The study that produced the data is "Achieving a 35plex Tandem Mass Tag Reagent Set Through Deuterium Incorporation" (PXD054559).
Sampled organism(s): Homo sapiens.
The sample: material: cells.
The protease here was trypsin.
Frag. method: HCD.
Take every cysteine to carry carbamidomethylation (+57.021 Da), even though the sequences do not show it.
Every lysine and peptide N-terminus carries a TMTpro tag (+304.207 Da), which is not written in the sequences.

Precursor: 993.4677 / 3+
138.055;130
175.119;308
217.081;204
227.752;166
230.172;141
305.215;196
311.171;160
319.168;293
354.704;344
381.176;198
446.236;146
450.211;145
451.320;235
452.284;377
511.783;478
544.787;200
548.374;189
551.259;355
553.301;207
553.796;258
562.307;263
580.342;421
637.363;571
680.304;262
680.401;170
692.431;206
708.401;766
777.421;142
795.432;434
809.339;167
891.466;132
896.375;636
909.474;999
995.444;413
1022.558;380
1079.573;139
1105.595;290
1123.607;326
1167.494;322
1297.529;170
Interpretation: FQGASNLTLSETQNGDVSEETM(+15.99)GSR
Confidence in the match: probable, 90%
Precursor error: -2.8 ppm
Intensity explained: 52%
Bond coverage: 11 of 24
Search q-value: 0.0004
From protein: ATP-dependent RNA helicase DDX18 (DDX18, Q9NVP1)
Organism: Homo sapiens
Neutral mass: 2977.381 Da
Residues whose order the peaks leave open: L9-Q13, N14-M22, G23-S24
Fragment matches:
| m/z | ion |
|---|---|
| 175.119 | y1 |
| 319.168 | y3 |
| 1297.529 | y12 |
| 452.284 | b1 |
| 580.342 | b2 |
| 637.363 | b3 |
| 708.401 | b4 |
| 795.432 | b5 |
| 909.474 | b6 |
| 1022.558 | b7 |
| 1123.607 | b8 |
| 777.421 | b5-H2O |
| 891.466 | b6-H2O |
| 1105.595 | b8-H2O |
| 680.401 | a4 |
| 217.081 | internal SE |
| 305.215 | tag ion |